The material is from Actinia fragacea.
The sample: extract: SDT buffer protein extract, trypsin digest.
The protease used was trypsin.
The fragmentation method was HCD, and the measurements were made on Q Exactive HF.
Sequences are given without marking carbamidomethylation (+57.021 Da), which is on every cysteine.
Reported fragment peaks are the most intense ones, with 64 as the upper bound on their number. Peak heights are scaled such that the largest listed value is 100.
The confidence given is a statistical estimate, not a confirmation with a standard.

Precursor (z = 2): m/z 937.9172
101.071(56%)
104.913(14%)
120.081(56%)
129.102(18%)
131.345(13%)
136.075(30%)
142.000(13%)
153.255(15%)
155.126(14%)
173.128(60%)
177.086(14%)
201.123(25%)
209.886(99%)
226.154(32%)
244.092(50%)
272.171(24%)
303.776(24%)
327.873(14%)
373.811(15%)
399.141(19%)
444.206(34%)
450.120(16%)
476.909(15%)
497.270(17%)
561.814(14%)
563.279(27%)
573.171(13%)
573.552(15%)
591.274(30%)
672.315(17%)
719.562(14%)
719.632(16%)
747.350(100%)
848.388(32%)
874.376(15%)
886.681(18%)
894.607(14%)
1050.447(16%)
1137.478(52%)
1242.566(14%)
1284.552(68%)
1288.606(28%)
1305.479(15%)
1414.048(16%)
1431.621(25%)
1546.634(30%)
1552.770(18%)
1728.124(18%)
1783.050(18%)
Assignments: 177.086: y2; 747.350: y7; 848.388: y8; 1050.447: y10; 1137.478: y11; 1284.552: y12; 1431.621: y13; 1546.634: y14; 201.123: b2; 444.206: b4; 591.274: b5; 173.128: a2; 563.279: a5; 226.154: int PK; 244.092: int QD; 672.315: int PKEEST; 101.071: immonium Q; 120.081: immonium F
Peptide call: SLQDFFSSDTPKEESTG (high)
Precursor mass error: -1.0 ppm; Explained intensity: 54%; Bonds covered: 9 of 16; Protein match: Major antigen-like (LOC116302485, A0A6P8ILG1); Position in protein: 2791-2807; Observed mass: 1873.820 Da; Cleavage: one end was not made by the enzyme